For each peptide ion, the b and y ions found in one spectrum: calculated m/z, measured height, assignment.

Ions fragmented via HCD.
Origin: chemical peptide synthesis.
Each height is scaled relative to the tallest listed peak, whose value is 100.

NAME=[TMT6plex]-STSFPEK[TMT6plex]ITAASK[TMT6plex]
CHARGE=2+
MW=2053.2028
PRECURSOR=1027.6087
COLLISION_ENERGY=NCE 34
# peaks
317.202=30 b1
376.276=42 y1
418.250=27 b2
463.308=55 y2
505.282=67 b3
534.345=37 y3
588.889=37 y7^2
605.382=31 y4
618.355=12 b7^2
652.350=89 b4
674.897=12 b8^2
701.937=100 y9^2
706.430=57 y5
725.421=18 b9^2
749.403=3 b5
760.940=21 b10^2
775.471=27 y10^2
796.458=23 b11^2
818.987=20 y11^2
819.514=35 y6
839.974=11 b12^2
869.511=31 y12^2
878.446=19 b6
1176.772=16 y7
1235.704=22 b7
1305.814=4 y8
1348.788=14 b8
1402.867=50 y9
1449.835=8 b9
1520.872=8 b10
1549.935=6 y10
1591.910=6 b11
1636.967=4 y11
1678.942=4 b12

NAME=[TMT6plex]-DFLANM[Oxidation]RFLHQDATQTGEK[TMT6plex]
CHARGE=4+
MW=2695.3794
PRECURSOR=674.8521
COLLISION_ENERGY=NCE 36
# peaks
332.197=2 y4^2
345.197=8 b1
376.276=46 y1
396.227=1 y5^2
482.269=4 y7^2
492.266=6 b2
497.597=6 b10^3
505.318=23 y2
540.284=12 b11^3
547.287=5 b7^2
562.340=95 y3
578.626=79 b12^3
587.314=2 y13^3
602.305=21 b13^3
605.350=9 b3
620.821=8 b8^2
635.987=9 b14^3
636.326=8 y14^3
663.387=100 y4
676.387=7 b4
677.363=25 b9^2
678.674=4 b15^3
712.356=2 b16^3
731.363=2 b17^3
745.892=43 b10^2
790.430=4 b5
791.446=25 y5
802.418=2 y12^2
809.922=6 b11^2
867.435=20 b12^2
880.468=2 y13^2
892.494=15 y6
902.954=9 b13^2
953.478=6 b14^2
953.986=6 y14^2
963.531=7 y7
1017.507=2 b15^2
1078.558=4 y8
1353.719=1 b9

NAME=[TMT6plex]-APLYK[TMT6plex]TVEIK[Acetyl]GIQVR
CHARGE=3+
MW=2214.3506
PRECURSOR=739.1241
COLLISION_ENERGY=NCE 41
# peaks
175.119=53 y1
274.187=6 y2
301.207=100 b1
398.260=13 b2
402.246=8 y3
511.344=20 b3
515.330=5 y4
516.336=17 b5^2
566.860=23 b6^2
572.352=26 y5
616.394=17 b7^2
674.407=14 b4
680.916=67 b8^2
737.458=14 b9^2
742.457=22 y6
771.482=8 y11^2
822.510=15 b10^2
851.021=26 b11^2
853.014=14 y12^2
855.541=35 y7
909.556=8 y13^2
958.083=44 y14^2
984.584=28 y8
1083.652=20 y9
1184.700=34 y10

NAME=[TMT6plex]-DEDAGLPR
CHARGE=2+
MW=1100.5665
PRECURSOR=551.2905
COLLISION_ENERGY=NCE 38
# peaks
175.119=27 y1
272.172=23 y2
345.197=18 b1
385.256=2 y3
442.277=5 y4
474.240=10 b2
513.314=100 y5
589.267=79 b3
628.341=9 y6
660.304=7 b4
717.325=61 b5
757.384=20 y7
830.409=36 b6

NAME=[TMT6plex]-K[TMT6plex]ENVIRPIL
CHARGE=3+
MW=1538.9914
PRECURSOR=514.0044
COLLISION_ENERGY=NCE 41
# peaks
132.102=6 y1
245.186=7 y2
294.218=9 b1^2
342.239=13 y3
358.739=26 b2^2
415.760=100 b3^2
465.295=97 b4^2
498.340=9 y4
521.837=41 b5^2
587.428=2 b1
599.887=4 b6^2
611.424=10 y5
648.414=1 b7^2
710.492=6 y6
824.535=13 y7
830.514=5 b3
929.582=3 b4
953.578=11 y8
1042.666=2 b5

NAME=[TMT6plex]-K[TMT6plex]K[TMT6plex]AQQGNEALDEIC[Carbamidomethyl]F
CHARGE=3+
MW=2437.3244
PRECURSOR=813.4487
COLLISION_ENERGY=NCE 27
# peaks
166.086=7 y1
326.117=99 y2
439.201=7 y3
572.394=3 b4^2
636.424=4 b5^2
664.935=1 b6^2
721.956=5 b7^2
786.477=14 b8^2
821.996=21 b9^2
878.538=17 b10^2
936.051=37 b11^2
1000.573=100 b12^2
1057.115=57 b13^2
1137.130=1 b14^2